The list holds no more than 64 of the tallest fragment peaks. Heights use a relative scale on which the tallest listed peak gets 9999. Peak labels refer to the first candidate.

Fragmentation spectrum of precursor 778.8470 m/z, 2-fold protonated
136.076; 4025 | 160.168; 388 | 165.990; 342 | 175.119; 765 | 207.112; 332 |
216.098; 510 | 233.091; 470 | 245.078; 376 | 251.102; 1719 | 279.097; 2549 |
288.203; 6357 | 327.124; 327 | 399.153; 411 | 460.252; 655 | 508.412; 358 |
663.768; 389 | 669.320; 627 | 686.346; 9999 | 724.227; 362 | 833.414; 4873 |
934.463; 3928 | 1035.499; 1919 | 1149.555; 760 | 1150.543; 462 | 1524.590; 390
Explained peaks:
175.119 → y1 +R
288.203 → y2 +L
460.252 → y4 +GD
686.346 → y6 +PE
833.414 → y7 +F
934.463 → y8 +T
1149.555 → y10 +NT
279.097 → b2 +YD
669.320 → y6-NH3
251.102 → a2
216.098 → int NT
245.078 → int DE
399.153 → int PEGD
136.076 → imm Y
Leading candidate: YDENTTFPEGDLR (confidence 99%)
Formula: C67H97N17O26; Matched intensity: 87%; Bond coverage: 8 of 12; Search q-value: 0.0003; Residues the ladder does not order: Y1-D2, N4-T5, P8-E9, G10-D11

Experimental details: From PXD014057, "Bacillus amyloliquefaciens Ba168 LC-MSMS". Sample from Bacillus amyloliquefaciens. Sample details: strain: Ba168 (CGMCC 6462); material: culture supernatant proteins; medium: inorganic nitrogen medium (glucose, ammonium sulfate); time: 72 h; extract: ammonium sulfate precipitate, tryptic digest. Digestion: trypsin. MS/MS acquired on Q Exactive.